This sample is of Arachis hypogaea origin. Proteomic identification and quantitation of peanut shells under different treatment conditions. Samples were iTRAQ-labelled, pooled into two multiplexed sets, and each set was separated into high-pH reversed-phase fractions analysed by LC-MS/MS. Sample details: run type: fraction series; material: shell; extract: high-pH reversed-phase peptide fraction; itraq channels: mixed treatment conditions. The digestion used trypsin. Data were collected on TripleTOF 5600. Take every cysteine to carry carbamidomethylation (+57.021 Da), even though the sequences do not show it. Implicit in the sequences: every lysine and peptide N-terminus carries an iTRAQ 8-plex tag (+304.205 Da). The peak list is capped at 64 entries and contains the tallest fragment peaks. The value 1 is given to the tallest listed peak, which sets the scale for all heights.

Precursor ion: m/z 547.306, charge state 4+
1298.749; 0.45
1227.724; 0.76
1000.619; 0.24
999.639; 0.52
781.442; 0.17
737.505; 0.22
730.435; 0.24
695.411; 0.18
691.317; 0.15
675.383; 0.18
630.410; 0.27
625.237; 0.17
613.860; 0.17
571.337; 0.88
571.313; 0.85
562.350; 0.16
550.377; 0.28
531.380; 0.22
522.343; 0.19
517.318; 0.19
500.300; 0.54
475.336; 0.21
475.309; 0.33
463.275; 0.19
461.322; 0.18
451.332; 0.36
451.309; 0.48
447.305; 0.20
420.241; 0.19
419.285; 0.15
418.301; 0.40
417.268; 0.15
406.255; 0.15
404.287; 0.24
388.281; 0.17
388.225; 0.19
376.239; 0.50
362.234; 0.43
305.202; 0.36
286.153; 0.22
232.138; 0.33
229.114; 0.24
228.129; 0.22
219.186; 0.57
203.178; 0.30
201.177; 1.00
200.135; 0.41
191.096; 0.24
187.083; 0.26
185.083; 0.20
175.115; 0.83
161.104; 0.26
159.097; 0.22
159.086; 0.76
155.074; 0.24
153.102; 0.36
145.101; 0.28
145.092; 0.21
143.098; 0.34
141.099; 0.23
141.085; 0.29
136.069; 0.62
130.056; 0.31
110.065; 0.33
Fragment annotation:
- 175.115: y1 +R
- 571.313: y5
- 737.505: b1 +K
- 500.300: b3++ +FD
- 1227.724: b5 +VE
- 1298.749: b6 +A
- 286.153: y2-H2O
Interpretation: KFDVEAWMPGLER
Posterior probability: 0.90
Modified residues: only the fixed ones | Elemental formula: C86[13C]14H156N24[15N]2O26S | Theoretical neutral mass: 2185.1815 Da | Matched intensity: 18% | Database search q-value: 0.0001 | Measured neutral mass: 2185.195 Da | Residues whose order the peaks leave open: F2-D3, V4-E5, W7-M8, P9-E12